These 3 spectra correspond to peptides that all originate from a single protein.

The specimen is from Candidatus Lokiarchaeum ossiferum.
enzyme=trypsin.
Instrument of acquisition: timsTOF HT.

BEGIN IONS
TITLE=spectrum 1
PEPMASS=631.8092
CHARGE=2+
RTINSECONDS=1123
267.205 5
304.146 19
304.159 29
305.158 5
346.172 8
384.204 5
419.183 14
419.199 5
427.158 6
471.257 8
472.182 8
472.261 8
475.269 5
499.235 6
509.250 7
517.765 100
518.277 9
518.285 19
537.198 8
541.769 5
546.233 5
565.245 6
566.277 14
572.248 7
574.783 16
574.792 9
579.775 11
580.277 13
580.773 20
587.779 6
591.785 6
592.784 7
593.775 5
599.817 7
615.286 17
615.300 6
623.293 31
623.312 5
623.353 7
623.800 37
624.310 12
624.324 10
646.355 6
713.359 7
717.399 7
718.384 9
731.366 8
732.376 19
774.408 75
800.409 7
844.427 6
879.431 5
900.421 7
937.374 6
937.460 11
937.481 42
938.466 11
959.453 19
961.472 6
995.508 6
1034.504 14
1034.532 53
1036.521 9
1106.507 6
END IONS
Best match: NNPYGAVKDER, 0.99
Peak labels:
m/z 304.159: y2
m/z 419.183: y3
m/z 472.182: b4-NH3
m/z 509.250: y9-NH3^2
m/z 517.765: y9^2
m/z 546.233: b5
m/z 566.277: y10-NH3^2
m/z 574.792: y10^2
m/z 623.293: precursor-NH3^2
m/z 623.800: precursor-NH3^2 iso1
m/z 646.355: y5
m/z 717.399: y6
m/z 774.408: y7
m/z 844.427: b8
m/z 937.481: y8
m/z 959.453: b9
m/z 1034.532: y9

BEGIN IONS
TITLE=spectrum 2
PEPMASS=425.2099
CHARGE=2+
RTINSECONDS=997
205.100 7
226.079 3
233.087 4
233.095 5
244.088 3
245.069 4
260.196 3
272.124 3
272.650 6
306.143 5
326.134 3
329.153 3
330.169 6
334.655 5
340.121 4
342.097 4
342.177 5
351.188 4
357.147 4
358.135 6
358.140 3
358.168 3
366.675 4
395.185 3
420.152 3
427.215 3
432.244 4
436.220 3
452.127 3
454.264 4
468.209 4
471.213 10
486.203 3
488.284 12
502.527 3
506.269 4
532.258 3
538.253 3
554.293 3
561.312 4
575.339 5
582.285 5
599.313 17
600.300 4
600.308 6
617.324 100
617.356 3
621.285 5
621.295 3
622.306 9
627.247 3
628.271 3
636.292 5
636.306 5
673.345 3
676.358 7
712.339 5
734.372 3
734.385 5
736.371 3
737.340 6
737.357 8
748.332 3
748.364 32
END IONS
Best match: TMENNLK, 0.95
Peak labels:
m/z 205.100: a2
m/z 233.095: b2
m/z 260.196: y2
m/z 340.121: int. ENN-H2O
m/z 342.177: int. NNL
m/z 358.135: int. ENN
m/z 488.284: y4
m/z 599.313: y5-H2O
m/z 600.300: y5-NH3
m/z 617.324: y5
m/z 748.364: y6

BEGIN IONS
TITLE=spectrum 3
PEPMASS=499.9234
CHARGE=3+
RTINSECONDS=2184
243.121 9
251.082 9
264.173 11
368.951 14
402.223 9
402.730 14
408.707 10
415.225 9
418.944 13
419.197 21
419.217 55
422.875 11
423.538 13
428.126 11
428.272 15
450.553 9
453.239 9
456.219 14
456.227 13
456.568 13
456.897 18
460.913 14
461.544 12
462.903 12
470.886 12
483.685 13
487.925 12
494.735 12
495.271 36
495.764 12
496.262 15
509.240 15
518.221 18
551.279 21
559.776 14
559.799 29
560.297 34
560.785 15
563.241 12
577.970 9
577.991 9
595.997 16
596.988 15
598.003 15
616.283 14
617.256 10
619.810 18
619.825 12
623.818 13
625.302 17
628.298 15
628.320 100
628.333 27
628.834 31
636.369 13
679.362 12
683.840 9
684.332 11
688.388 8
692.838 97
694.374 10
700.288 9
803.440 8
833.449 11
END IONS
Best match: IEHEWFEVPRR, 0.99
Peak labels:
m/z 264.173: y4^2
m/z 402.223: y6^2
m/z 419.217: y9^3
m/z 428.272: y3
m/z 495.271: y7^2
m/z 509.240: b4
m/z 551.279: y8-NH3^2
m/z 559.799: y8^2
m/z 560.297: y8^2 iso1
m/z 619.810: y9-NH3^2
m/z 628.320: y9^2
m/z 683.840: y10-H2O^2
m/z 684.332: y10-NH3^2
m/z 692.838: y10^2
m/z 803.440: y6

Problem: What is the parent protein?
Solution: Dihydromethanophenazine:CoB--CoM heterodisulfide reductase subunit D (NEF87_004857, A0ABY6HYH4).

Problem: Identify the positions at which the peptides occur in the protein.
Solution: NNPYGAVKDER (146-156), TMENNLK (231-237), IEHEWFEVPRR (338-348).

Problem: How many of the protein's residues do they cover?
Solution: The sequence coverage is 29 of 469 residues, equal to 6%.